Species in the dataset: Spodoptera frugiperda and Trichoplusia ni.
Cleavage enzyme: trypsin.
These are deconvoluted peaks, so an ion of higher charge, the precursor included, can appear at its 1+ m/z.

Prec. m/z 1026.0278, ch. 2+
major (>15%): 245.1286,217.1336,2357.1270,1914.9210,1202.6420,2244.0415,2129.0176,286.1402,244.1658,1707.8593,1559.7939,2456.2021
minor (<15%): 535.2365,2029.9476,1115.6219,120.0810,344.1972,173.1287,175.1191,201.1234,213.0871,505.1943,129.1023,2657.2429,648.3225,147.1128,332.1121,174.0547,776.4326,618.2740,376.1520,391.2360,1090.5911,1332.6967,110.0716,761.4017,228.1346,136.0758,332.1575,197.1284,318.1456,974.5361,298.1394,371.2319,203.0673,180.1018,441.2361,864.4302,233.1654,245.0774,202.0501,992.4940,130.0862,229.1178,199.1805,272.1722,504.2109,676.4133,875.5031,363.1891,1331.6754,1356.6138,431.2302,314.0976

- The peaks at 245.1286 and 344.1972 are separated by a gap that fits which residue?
  A gap of 99.0686 fits valine (V), residue mass 99.0684.

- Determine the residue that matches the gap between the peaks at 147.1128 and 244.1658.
  The distance between the peaks is 97.0530, which fits the residue mass of proline (P), 97.0528.

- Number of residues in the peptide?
  Residue count: 18.

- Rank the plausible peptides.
  1. PFVPDYELSQVNGTLFPK - 0.99

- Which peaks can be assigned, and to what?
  {"245.1286": "b2", "217.1336": "a2", "244.1658": "y2", "1707.8593": "y15", "120.0810": "immonium F", "344.1972": "b3", "505.1943": "internal PDYE", "129.1023": "y1-H2O", "147.1128": "y1", "776.4326": "y7", "618.2740": "internal PDYEL", "376.1520": "internal PDY", "391.2360": "y3", "1090.5911": "y10", "136.0758": "immonium Y", "130.0862": "y1-NH3", "875.5031": "y8"}

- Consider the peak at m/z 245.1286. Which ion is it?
  The ion b2 gives the peak at m/z 245.1286; it corresponds to the first 2 residues (PF), charge 1+.

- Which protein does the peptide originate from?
  Uncharacterized protein LOC118264379 (LOC118264379, A0A9R0E9D5, Spodoptera frugiperda), residues 577 to 594 (shared; other genes: 1).

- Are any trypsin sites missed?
  None.